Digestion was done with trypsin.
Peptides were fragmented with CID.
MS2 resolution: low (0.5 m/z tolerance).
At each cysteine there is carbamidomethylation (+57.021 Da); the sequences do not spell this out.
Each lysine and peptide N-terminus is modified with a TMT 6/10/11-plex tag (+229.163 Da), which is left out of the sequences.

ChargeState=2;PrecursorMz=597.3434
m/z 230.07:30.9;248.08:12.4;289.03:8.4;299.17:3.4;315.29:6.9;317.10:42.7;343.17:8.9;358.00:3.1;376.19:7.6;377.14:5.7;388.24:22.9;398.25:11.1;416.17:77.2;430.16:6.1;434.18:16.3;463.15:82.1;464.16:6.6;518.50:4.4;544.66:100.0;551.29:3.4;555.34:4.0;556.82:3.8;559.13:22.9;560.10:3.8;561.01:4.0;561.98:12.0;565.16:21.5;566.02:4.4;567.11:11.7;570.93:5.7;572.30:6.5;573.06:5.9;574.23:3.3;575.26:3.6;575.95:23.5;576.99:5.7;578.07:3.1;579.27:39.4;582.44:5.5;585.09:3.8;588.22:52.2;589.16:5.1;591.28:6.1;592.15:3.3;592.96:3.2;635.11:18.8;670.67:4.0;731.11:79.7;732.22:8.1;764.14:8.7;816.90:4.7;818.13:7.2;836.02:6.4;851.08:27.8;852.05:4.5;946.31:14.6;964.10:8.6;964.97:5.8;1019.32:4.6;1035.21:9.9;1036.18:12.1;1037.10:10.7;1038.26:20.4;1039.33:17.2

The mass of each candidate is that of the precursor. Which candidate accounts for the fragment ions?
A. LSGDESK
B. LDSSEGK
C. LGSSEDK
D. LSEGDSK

D, peptide LSEGDSK.

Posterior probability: 0.98
Annotated peaks:
ion	m/z
y1	376.19
y2	463.15
y4	635.11
y5	764.14
y6	851.08
b1	343.17
b2	430.16
b3	559.13
b5	731.11
b6	818.13
y1-18	358.00
y3-17	561.01
p-18(2+)	588.22
y2 isotope	464.16
b5 isotope	732.22
y6 isotope	852.05